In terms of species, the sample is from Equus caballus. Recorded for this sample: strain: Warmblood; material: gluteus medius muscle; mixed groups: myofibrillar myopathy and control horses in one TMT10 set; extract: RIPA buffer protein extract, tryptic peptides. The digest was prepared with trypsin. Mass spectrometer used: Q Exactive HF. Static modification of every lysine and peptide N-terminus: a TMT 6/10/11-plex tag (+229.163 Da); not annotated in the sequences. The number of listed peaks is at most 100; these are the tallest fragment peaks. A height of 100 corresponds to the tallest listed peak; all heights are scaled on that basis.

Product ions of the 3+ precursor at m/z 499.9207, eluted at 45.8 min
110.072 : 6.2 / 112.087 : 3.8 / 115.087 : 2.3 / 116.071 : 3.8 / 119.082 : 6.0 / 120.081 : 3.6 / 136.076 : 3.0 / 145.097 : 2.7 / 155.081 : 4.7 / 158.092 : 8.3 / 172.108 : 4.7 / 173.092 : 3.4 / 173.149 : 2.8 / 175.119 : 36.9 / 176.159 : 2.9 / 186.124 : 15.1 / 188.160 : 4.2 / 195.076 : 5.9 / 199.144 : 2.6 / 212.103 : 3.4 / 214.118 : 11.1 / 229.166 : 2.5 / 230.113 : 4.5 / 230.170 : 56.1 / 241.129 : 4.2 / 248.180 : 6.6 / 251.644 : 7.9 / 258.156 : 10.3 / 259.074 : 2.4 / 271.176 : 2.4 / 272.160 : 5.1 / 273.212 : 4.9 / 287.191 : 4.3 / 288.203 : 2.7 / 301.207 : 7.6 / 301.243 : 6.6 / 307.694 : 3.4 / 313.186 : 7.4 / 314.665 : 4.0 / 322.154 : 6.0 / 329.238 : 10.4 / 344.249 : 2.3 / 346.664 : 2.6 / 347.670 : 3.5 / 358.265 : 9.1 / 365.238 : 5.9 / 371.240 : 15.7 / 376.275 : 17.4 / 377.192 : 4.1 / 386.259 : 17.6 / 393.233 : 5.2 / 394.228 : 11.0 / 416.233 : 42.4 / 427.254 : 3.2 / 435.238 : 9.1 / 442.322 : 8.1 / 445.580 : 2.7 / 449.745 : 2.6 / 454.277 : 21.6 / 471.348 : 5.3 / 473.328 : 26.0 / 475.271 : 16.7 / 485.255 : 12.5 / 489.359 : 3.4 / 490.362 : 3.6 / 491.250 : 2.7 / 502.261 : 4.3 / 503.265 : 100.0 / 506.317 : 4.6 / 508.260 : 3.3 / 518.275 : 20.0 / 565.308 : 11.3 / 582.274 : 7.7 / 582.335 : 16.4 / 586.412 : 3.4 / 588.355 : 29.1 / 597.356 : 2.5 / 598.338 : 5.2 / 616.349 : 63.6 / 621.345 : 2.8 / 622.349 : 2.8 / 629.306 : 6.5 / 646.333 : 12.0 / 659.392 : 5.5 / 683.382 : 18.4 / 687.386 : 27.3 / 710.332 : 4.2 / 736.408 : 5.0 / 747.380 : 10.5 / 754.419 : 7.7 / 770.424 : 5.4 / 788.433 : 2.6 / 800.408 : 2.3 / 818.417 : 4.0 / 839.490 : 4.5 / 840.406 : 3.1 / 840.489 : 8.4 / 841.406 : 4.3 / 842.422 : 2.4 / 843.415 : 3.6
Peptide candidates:
1) ADSLATQM(ox)LM(ox)R 99%
Molecular formula: C58[13C]4H109N16[15N]O21S2 | Intensity explained: 55% | Backbone bonds with an ion: 10 of 10 | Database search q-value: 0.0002 | Protein's organism: Equus caballus | Precursor neutral mass: 1496.740 Da
Fragment ions:
  503.265 b3
  616.349 b4
  230.170 tag ion
  416.233 b2
  175.119 y1
  588.355 a4
  687.386 b5
  518.275 y4-CH4SO
  475.271 a3
  371.240 y3-CH4SO
  485.255 b3-H2O
  646.333 y5-CH4SO
  747.380 y6-CH4SO
  258.156 y2-CH4SO
  435.238 y3
  158.092 y1-NH3
  582.274 y4
  301.207 b1
  322.154 y2
  659.392 a5
  770.424 b6-H2O
  598.338 b4-H2O
  272.160 int. SLA
  273.212 a1
  710.332 y5
  818.417 y7-CH4SO
  112.087 imm(R-NH3)
  788.433 b6